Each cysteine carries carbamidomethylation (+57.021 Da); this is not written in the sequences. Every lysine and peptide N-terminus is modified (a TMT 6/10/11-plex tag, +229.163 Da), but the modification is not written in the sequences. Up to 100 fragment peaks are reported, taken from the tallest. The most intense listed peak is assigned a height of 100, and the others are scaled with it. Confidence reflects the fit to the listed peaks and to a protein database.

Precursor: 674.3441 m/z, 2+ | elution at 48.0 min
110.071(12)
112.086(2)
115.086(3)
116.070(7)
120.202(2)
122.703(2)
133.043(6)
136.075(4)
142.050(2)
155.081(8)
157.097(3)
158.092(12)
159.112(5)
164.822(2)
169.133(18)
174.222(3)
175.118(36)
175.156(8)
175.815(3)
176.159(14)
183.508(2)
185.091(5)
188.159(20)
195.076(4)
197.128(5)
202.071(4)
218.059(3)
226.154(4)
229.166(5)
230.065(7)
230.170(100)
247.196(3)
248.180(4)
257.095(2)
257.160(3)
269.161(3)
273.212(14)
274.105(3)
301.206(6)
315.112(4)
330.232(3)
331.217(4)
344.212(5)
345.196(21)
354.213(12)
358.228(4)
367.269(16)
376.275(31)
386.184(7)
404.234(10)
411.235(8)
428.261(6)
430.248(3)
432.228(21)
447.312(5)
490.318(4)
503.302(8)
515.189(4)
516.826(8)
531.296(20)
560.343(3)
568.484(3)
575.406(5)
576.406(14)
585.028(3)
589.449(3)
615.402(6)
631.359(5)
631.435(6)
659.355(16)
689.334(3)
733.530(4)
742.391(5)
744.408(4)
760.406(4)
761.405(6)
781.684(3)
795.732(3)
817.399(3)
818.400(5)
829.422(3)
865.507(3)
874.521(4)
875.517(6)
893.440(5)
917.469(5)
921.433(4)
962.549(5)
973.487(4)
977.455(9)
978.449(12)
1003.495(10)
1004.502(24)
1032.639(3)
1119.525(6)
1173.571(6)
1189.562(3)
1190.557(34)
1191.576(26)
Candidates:
1) DSVQTCGPVR, 0.90
Molecular formula: C52[13C]4H95N16[15N]O19S; Theoretical neutral mass: 1346.6815 Da; Precursor error: -5.9 ppm; Share of listed intensity explained: 40%; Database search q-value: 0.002; Source protein: Tumor necrosis factor receptor superfamily member 19 (TNFRSF19, Q9NS68); Residues: 240-249; Organism: Homo sapiens; Stretches of unproven order: P8-V9
Ions assigned:
230.170: tag ion
175.118: y_1+
345.196: b_1+
432.228: b_2+
531.296: b_3+
659.355: b_4+
158.092: y_1-NH3+
354.213: y_3-NH3+
404.234: a_2+
1003.495: y_9+
977.455: b_7+
411.235: y_4-NH3+
503.302: a_3+
1173.571: b_9+
428.261: y_4+
133.043: C(cam) immonium
631.359: a_4+
742.391: b_5-H2O+
315.112: int(CGP)
760.406: b_5+
689.334: y_6+
257.160: y_2-NH3+
817.399: y_7+
112.086: R-NH3 immonium

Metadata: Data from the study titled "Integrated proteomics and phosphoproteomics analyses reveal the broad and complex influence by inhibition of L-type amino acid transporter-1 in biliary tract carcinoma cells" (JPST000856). Species of origin: Homo sapiens. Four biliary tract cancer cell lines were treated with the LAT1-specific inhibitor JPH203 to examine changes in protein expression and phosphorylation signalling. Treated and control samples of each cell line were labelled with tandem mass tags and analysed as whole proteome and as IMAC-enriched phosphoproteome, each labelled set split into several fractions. The sample: strain: KKU-100; material: biliary tract cancer cells; extract: whole proteome. The peptides come from proteins digested with trypsin. Run on Q Exactive.